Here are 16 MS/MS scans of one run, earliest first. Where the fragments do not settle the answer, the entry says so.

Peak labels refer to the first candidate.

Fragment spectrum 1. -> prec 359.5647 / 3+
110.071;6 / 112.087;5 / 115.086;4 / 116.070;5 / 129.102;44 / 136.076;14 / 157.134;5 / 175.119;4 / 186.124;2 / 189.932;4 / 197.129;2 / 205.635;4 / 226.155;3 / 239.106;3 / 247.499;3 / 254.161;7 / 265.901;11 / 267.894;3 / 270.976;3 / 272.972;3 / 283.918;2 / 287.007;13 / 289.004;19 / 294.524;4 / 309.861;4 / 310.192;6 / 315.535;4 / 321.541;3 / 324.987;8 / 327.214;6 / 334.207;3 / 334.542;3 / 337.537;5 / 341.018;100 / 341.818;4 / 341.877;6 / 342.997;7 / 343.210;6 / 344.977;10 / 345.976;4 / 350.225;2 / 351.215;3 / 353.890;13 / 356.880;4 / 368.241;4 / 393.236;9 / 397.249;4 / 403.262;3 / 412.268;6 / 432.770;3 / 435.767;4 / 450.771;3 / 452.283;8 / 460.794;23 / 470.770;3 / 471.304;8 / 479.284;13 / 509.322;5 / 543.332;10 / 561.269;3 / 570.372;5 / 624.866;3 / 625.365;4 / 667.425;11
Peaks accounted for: 116.070 y1, 343.210 y3, 471.304 y4, 570.372 y5, 667.425 y6, 412.268 y7++, 460.794 y8++, 254.161 b2, 205.635 b3++, 403.262 b7++, 452.283 y8-NH3++, 393.236 b3-NH3, 353.890 parent-NH3+++, 351.215 PRP internal, 112.087 R-NH3 immonium
Possible sequences:
* RPRPVKARP 99%
Molecular formula: C47H85N19O10
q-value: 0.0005
Organism: Homo sapiens

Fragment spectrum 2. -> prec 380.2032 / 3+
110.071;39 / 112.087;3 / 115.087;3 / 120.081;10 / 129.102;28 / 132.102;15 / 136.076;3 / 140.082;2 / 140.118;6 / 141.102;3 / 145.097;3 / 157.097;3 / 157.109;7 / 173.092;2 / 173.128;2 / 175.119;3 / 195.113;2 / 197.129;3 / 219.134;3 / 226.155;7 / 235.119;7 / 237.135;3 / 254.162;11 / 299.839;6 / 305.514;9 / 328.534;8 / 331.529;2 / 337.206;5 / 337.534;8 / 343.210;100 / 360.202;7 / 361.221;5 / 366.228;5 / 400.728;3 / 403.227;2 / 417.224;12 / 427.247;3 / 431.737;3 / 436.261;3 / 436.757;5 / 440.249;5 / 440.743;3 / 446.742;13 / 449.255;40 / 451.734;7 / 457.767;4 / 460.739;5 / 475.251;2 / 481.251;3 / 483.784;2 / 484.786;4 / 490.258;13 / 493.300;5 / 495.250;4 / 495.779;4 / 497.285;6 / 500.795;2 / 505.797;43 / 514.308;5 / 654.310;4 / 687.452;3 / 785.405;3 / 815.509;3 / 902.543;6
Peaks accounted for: 132.102 y1, 219.134 y2, 254.162 b2, 360.202 b6++, 417.224 b7++, 460.739 b8++, 237.135 b2-NH3, 451.734 b8-H2O++, 495.250 b9-H2O++, 112.087 R-NH3 immonium
Possible sequences:
* RPPPRDNSSL 90%
Molecular formula: C47H79N17O16
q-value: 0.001
Organism: Homo sapiens

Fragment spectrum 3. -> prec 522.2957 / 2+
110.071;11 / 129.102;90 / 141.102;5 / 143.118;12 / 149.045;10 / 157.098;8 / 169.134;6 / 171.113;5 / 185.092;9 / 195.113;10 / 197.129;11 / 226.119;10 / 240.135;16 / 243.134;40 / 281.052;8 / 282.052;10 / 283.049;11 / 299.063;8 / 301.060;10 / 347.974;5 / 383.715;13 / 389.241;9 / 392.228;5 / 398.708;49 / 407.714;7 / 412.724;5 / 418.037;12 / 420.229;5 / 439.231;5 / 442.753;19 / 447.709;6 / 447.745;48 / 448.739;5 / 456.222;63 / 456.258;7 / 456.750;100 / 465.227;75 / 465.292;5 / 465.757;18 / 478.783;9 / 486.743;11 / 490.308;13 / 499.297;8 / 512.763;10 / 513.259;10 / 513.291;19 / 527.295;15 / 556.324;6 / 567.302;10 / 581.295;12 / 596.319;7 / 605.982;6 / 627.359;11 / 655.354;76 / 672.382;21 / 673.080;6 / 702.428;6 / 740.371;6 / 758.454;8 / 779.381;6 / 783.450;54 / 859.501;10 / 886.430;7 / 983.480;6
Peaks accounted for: 389.241 y3, 171.113 b2, 456.258 b4, 527.295 b5, 655.354 b6, 783.450 b7, 392.228 b7++, 456.750 b8++, 243.134 y2-H2O, 439.231 b4-NH3, 383.715 b7-NH3++, 447.745 b8-H2O++, 143.118 a2, 499.297 a5, 627.359 a6, 513.291 parent-H2O++
Possible sequences:
* AVREAQKEL 99%
Molecular formula: C44H78N14O15
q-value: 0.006
Organism: Homo sapiens

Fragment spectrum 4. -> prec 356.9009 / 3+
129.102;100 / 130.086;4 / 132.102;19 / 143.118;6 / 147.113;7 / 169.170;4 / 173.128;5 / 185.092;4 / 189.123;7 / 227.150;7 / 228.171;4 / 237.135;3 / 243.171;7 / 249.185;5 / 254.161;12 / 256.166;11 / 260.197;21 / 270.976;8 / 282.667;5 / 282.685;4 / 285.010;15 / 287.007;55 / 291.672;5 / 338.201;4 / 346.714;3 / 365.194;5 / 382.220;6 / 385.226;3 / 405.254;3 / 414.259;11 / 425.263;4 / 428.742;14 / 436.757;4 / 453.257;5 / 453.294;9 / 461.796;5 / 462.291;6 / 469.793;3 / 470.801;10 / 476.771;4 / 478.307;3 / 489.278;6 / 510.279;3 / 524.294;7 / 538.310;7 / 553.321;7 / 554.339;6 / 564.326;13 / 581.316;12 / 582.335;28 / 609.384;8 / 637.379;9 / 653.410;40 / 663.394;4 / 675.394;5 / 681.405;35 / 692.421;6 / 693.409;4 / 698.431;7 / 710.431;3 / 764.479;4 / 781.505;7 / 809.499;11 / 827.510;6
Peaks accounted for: no assignments
Possible sequences: unknown

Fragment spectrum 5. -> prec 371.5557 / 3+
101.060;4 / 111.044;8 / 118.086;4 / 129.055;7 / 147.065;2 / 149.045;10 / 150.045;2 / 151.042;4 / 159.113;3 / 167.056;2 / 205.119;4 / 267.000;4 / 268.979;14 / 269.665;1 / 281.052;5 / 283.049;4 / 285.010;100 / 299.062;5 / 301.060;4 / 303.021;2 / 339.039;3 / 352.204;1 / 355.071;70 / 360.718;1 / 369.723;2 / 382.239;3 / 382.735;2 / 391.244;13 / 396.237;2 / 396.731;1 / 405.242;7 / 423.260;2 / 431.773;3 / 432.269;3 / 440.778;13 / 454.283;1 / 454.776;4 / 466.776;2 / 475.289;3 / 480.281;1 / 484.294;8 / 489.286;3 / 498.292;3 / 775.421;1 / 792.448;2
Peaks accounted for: 118.086 y1, 205.119 y2, 269.665 b4++, 369.723 b6++, 405.242 b7++, 454.776 b8++, 498.292 b9++, 484.294 y9-NH3++, 360.718 b6-H2O++, 792.448 b7-NH3, 396.237 b7-H2O++, 396.731 b7-NH3++, 489.286 b9-H2O++
Possible sequences:
* QPRRISAVSV 90%
Molecular formula: C47H85N17O14
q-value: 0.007

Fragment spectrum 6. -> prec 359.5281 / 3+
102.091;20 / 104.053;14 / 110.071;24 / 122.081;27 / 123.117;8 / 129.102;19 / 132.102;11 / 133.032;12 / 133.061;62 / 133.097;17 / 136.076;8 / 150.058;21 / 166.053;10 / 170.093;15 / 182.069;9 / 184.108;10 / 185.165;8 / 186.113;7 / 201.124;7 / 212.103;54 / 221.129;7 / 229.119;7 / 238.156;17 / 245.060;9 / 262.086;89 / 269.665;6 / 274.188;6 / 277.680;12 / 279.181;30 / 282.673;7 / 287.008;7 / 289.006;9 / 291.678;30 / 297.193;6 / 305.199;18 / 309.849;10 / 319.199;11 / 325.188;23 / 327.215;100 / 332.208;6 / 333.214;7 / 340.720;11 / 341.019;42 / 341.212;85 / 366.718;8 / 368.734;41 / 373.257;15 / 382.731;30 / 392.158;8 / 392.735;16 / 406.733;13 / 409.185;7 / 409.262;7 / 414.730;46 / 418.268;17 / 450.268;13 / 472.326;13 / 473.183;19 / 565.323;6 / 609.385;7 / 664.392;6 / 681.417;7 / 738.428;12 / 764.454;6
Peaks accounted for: 150.058 y1, 291.678 b5++, 681.417 b6, 341.212 b6++, 414.730 b7++, 565.323 b5-NH3, 282.673 b5-H2O++, 664.392 b6-NH3, 332.208 b6-H2O++, 764.454 b7-CH4SO, 104.053 M immonium
Possible sequences:
* RPRATVM[Oxidation]VM 95%
Molecular formula: C44H81N15O12S2
Organism: Homo sapiens

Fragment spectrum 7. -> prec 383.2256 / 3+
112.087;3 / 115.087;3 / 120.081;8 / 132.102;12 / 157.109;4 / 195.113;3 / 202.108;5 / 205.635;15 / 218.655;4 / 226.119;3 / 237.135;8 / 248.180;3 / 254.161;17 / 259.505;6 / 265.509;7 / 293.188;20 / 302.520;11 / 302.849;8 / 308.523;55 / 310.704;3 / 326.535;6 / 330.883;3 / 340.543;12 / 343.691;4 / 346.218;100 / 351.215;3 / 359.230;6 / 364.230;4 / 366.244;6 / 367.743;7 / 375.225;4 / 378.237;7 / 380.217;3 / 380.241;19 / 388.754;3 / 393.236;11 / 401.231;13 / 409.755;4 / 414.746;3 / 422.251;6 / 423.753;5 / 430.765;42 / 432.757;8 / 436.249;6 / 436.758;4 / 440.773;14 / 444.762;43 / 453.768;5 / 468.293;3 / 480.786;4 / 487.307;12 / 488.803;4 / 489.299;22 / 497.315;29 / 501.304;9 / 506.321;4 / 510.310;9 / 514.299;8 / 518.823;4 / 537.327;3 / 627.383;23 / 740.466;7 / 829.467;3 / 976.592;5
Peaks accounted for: 132.102 y1, 375.225 y3, 254.161 b2, 401.231 b3, 237.135 b2-NH3, 112.087 R-NH3 immonium, 120.081 F immonium
Possible sequences:
* RPFPFKDKL 80%

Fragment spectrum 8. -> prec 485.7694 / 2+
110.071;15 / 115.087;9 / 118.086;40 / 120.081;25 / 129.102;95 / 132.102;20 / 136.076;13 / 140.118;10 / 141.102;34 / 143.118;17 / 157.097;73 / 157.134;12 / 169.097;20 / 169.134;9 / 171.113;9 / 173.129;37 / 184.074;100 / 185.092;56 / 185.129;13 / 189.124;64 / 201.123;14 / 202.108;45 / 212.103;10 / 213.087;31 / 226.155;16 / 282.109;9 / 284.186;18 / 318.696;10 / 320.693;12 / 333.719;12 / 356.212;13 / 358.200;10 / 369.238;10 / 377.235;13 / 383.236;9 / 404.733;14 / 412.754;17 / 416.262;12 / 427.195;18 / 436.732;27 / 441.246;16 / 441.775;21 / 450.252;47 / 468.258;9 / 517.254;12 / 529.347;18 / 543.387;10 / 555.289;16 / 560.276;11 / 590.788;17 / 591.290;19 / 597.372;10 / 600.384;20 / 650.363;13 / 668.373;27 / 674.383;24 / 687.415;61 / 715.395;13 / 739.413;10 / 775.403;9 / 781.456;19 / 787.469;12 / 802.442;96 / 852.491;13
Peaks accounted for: 132.102 y1, 416.262 y3, 529.347 y4, 600.384 y5, 687.415 y6, 802.442 y7, 450.252 y8++, 169.097 b2, 441.246 y8-H2O++, 141.102 a2
Possible sequences:
* APDSALRQL 99%
Molecular formula: C41H71N13O14
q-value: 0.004
Organism: Homo sapiens
Probable co-eluting peptide: SPNQKLLAV/2 at m/z 485.29, with 118.086 y1, 185.092 b2, 189.124 y2, 427.195 b4, 543.387 y5, 555.289 b5, 668.373 b6, 781.456 b7, 852.491 b8

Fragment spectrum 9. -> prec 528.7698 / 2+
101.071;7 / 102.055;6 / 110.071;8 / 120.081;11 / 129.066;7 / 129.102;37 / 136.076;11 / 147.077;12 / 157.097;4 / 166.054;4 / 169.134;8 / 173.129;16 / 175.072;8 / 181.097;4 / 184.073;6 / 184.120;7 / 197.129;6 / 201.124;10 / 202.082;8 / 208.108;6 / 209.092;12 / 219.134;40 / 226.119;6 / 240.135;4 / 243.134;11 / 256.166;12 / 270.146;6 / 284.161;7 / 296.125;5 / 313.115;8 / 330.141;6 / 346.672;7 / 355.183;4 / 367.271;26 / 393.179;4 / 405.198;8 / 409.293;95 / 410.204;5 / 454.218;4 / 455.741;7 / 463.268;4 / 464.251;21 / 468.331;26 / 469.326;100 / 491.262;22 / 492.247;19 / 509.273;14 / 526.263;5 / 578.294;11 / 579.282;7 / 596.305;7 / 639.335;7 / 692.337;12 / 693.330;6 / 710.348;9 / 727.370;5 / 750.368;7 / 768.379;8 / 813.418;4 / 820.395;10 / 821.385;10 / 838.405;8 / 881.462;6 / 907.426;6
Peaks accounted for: 219.134 y2, 226.119 b2, 410.204 b4, 509.273 b5, 596.305 b6, 710.348 b7, 838.405 b8, 201.124 y2-H2O, 727.370 y7-NH3, 813.418 y8-H2O, 208.108 b2-H2O, 209.092 b2-NH3, 296.125 b3-NH3, 393.179 b4-NH3, 491.262 b5-H2O, 492.247 b5-NH3, 578.294 b6-H2O, 579.282 b6-NH3, 692.337 b7-H2O, 820.395 b8-H2O, 821.385 b8-NH3, 907.426 b9-H2O, 101.071 a1, 284.161 SPV internal, 330.141 SNQ internal, 526.263 PVSNQ internal
Possible sequences:
* QPSPVSNQSL 99%
Molecular formula: C44H73N13O17
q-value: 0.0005
Organism: Homo sapiens

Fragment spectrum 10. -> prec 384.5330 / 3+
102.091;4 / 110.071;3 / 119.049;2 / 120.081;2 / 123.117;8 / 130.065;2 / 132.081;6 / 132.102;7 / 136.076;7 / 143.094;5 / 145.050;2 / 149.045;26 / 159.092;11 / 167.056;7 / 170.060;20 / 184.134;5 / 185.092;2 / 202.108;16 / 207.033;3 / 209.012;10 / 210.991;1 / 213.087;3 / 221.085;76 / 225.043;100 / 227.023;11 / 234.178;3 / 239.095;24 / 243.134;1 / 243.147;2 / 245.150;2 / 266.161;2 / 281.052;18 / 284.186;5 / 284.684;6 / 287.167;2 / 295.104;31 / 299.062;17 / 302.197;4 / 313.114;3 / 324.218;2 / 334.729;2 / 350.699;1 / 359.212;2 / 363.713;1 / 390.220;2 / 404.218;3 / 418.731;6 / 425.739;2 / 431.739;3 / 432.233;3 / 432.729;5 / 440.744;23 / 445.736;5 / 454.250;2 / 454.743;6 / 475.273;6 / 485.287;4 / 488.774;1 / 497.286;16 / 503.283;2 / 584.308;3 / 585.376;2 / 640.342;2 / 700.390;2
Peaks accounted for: 132.102 y1, 503.283 y4, 640.342 y5, 243.134 y2-H2O, 110.071 H immonium, 159.092 W immonium
Possible sequences:
* WPDLHKNEL 90%
Molecular formula: C53H78N14O15
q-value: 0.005
Organism: Homo sapiens

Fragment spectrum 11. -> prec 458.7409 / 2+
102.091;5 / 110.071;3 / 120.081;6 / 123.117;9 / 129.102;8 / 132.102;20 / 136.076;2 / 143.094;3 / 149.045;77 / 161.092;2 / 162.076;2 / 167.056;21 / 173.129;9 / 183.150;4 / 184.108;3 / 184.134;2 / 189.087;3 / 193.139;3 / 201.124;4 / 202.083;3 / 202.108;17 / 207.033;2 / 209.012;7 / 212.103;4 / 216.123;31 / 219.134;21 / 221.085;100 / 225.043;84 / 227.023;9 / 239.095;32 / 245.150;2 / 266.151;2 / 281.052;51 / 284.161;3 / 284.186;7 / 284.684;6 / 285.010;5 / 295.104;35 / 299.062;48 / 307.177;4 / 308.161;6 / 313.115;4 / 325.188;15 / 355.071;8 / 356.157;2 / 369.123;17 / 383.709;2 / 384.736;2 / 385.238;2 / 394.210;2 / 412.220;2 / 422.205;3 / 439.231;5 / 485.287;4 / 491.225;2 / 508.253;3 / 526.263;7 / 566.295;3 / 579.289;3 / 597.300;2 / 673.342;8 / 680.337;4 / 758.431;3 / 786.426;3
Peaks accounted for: 132.102 y1, 219.134 y2, 212.103 b2, 325.188 b3, 439.231 b4, 526.263 b5, 597.300 b6, 201.124 y2-H2O, 307.177 b3-H2O, 308.161 b3-NH3, 422.205 b4-NH3, 508.253 b5-H2O, 579.289 b6-H2O, 680.337 b7-H2O, 184.108 a2
Possible sequences:
* NPINSATSI 90%
Molecular formula: C38H65N11O15
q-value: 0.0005
Organism: Homo sapiens

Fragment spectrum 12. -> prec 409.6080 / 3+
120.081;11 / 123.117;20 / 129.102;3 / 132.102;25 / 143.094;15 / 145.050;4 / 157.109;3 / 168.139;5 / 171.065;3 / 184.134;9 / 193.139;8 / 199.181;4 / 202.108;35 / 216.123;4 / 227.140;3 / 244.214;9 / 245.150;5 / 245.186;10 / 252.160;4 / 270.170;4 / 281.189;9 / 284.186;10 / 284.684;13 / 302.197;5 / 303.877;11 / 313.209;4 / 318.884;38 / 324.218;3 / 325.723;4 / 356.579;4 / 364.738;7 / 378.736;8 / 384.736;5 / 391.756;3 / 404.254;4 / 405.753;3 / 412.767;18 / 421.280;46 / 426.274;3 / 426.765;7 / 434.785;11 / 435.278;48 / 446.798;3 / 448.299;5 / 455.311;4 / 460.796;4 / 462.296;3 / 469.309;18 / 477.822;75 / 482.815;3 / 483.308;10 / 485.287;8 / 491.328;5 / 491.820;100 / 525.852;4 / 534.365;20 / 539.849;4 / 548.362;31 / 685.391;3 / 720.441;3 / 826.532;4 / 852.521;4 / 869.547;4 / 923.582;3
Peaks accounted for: 132.102 y1, 245.186 y2, 378.736 b6++, 869.547 b7, 435.278 b7++, 491.820 b8++, 548.362 b9++, 852.521 b7-NH3, 426.274 b7-H2O++, 426.765 b7-NH3++, 482.815 b8-H2O++, 483.308 b8-NH3++, 539.849 b9-NH3++, 120.081 F immonium
Possible sequences:
* RPRKAFLLLL 90%
Molecular formula: C59H103N17O11
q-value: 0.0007
Organism: Homo sapiens

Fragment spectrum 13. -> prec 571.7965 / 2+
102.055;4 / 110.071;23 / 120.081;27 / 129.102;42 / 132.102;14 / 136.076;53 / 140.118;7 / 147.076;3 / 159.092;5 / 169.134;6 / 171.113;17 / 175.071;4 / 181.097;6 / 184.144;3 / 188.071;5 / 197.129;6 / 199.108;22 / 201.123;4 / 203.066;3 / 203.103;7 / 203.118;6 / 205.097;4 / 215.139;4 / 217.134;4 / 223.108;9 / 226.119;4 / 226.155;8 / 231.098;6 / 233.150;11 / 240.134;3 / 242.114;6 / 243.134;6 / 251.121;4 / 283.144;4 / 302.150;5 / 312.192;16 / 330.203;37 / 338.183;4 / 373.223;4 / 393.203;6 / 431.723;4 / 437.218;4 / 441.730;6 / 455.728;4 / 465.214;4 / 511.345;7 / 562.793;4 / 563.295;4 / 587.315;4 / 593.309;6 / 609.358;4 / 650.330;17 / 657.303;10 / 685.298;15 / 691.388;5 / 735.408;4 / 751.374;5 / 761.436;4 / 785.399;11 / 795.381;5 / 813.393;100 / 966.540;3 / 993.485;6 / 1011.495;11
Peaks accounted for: 132.102 y1, 233.150 y2, 330.203 y3, 226.155 b2, 373.223 b3, 593.309 b5, 650.330 b6, 813.393 b7, 455.728 b8++, 1011.495 b9, 215.139 y2-H2O, 312.192 y3-H2O, 795.381 b7-H2O, 993.485 b9-H2O, 785.399 a7, 562.793 parent-H2O++, 171.113 PT-CO internal, 181.097 PT-H2O internal, 199.108 PT internal, 205.097 FG internal, 302.150 PFG internal, 465.214 PFGY internal, 685.298 PFGYGY internal, 120.081 F immonium, 136.076 Y immonium, 563.295 parent-H2O++ 13C
Possible sequences:
* KPFGYGYPTL 99%
Molecular formula: C57H79N11O14
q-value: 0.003
Organism: Homo sapiens

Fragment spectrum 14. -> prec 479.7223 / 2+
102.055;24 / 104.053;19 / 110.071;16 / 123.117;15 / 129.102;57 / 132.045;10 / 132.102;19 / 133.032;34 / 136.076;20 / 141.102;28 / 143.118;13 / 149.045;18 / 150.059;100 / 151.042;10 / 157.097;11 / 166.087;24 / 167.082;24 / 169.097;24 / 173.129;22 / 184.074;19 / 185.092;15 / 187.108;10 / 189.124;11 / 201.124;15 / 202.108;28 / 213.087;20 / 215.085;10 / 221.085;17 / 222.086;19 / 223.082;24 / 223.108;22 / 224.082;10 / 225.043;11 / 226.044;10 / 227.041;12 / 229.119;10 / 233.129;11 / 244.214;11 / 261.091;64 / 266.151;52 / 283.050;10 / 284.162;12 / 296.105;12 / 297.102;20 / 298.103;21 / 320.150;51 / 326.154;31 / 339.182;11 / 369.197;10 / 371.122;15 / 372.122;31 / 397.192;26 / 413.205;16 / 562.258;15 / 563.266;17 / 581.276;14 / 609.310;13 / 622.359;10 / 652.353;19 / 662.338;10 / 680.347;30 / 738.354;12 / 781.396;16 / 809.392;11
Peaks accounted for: 150.059 y1, 562.258 y5, 169.097 b2, 266.151 b3, 397.192 b4, 581.276 b6, 680.347 b7, 809.392 b8, 261.091 y2-H2O, 563.266 b6-H2O, 662.338 b7-H2O, 141.102 a2, 369.197 a4, 652.353 a7, 781.396 a8, 284.162 PSV internal, 326.154 PPM internal, 413.205 PSVE internal, 609.310 PPMPSV internal, 102.055 E immonium, 104.053 M immonium
Possible sequences:
* APPMPSVEM 99%
Molecular formula: C41H67N9O13S2
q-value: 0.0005
Organism: Homo sapiens

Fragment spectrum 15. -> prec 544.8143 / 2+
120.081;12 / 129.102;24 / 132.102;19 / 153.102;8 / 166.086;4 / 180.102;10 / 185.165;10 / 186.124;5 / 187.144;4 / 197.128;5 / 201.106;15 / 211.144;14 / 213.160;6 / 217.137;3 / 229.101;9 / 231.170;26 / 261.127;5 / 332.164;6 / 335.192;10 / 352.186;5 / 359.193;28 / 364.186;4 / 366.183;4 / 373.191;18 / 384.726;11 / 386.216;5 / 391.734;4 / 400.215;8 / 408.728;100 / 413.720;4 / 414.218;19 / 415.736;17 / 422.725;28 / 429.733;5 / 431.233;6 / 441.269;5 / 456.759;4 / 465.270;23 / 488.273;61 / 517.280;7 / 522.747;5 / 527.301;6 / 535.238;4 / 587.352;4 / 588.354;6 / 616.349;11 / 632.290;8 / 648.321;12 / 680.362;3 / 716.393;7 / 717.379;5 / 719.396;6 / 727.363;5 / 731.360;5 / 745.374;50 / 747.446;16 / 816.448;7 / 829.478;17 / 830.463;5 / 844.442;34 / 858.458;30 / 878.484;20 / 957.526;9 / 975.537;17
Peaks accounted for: 132.102 y1, 231.170 y2, 747.446 y7, 878.484 y8, 975.537 y9, 488.273 y9++, 211.144 b2, 527.301 b5, 745.374 b7, 373.191 b7++, 858.458 b8, 429.733 b8++, 957.526 b9, 213.160 y2-H2O, 431.233 y8-NH3++, 727.363 b7-H2O, 364.186 b7-H2O++, 717.379 a7, 830.463 a8, 332.164 SML internal, 414.218 PMGK internal, 632.290 PMGKSM internal
Possible sequences:
* IPMGKSMLVL 99%
Molecular formula: C49H89N11O12S2
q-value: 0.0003
Organism: Homo sapiens

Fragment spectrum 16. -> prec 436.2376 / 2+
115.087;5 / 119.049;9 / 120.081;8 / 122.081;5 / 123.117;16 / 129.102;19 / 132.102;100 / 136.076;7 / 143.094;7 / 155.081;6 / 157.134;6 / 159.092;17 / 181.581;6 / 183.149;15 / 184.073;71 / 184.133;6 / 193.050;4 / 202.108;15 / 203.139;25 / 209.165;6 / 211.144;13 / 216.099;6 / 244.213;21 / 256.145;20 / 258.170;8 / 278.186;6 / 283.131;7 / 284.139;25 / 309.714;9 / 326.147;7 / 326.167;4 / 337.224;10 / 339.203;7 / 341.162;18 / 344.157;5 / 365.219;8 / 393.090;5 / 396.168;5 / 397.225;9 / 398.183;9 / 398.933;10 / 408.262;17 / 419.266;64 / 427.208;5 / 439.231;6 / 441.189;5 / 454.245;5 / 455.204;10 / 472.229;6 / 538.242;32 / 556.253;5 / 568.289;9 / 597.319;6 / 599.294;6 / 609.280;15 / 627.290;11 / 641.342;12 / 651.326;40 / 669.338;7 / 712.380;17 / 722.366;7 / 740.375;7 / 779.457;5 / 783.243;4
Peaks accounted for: 132.102 y1, 203.139 y2, 211.144 b2, 397.225 b3, 454.245 b4, 568.289 b6, 669.338 b7, 740.375 b8, 651.326 b7-H2O, 722.366 b8-H2O, 183.149 a2, 641.342 a7, 712.380 a8, 216.099 GGT internal, 341.162 PWG internal, 398.183 PWGG internal, 455.204 PWGGG internal, 556.253 PWGGGT internal, 159.092 W immonium
Possible sequences:
* LPWGGGTAL 99%
Molecular formula: C41H62N10O11
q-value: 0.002
Organism: Homo sapiens

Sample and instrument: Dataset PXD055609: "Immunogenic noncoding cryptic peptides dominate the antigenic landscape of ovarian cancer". The biological material was derived from Homo sapiens. Recorded for this sample: clinical group: metastatic ovarian cancer; extract: HLA class I immunopeptidome. No protease digestion was performed before the peptides were measured. The mass spectrometer used was Orbitrap Eclipse, with HCD as the fragmentation method.